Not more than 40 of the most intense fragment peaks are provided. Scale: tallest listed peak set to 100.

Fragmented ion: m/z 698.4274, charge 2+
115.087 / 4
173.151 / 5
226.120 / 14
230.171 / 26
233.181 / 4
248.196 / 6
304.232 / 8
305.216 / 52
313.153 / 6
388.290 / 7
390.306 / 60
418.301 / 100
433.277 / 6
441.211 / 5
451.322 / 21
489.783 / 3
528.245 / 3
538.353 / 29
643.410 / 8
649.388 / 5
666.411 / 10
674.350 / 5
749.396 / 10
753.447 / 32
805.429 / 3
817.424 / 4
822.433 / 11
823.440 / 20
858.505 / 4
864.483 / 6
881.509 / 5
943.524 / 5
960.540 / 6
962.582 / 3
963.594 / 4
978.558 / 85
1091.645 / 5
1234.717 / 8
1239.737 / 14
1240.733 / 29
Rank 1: [TMTpro]-LPQSQSK[TMTpro]
Conf.: confident
Calculated monoisotopic mass: 1394.8379 Da
Error: +1.7 ppm
Explained intensity: 71%
Cleavages seen: 6 of 6
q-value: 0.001
Protein: Serine/threonine-protein kinase PAK 5 (Pak5, Q8C015)
Neutral mass: 1394.840 Da
Order not fixed by the main ion series: none
Identified fragments:
115.087 / 4 = none
173.151 / 5 = none
226.120 / 14 = internal-PQ
230.171 / 26 = none
233.181 / 4 = none
248.196 / 6 = none
304.232 / 8 = none
305.216 / 52 = intact tag
313.153 / 6 = internal-PQS
388.290 / 7 = none
390.306 / 60 = a(1)
418.301 / 100 = b(1)
433.277 / 6 = none
441.211 / 5 = internal-PQSQ
451.322 / 21 = y(1)
489.783 / 3 = y(6)^2+
528.245 / 3 = internal-PQSQS
538.353 / 29 = y(2)
643.410 / 8 = b(3)
649.388 / 5 = y(3)-NH3
666.411 / 10 = y(3)
674.350 / 5 = none
749.396 / 10 = none
753.447 / 32 = y(4)
805.429 / 3 = none
817.424 / 4 = none
822.433 / 11 = none
823.440 / 20 = none
858.505 / 4 = b(5)
864.483 / 6 = y(5)-NH3
881.509 / 5 = y(5)
943.524 / 5 = none
960.540 / 6 = y(6)-H2O
962.582 / 3 = none
963.594 / 4 = none
978.558 / 85 = y(6)
1091.645 / 5 = none
1234.717 / 8 = none
1239.737 / 14 = none
1240.733 / 29 = none

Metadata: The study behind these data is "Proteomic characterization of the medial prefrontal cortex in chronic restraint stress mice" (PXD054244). The sample material stems from Mus musculus. Conditions of this sample: material: medial prefrontal cortex. Digestion of the proteins employed trypsin. Spectra from Orbitrap Fusion Lumos.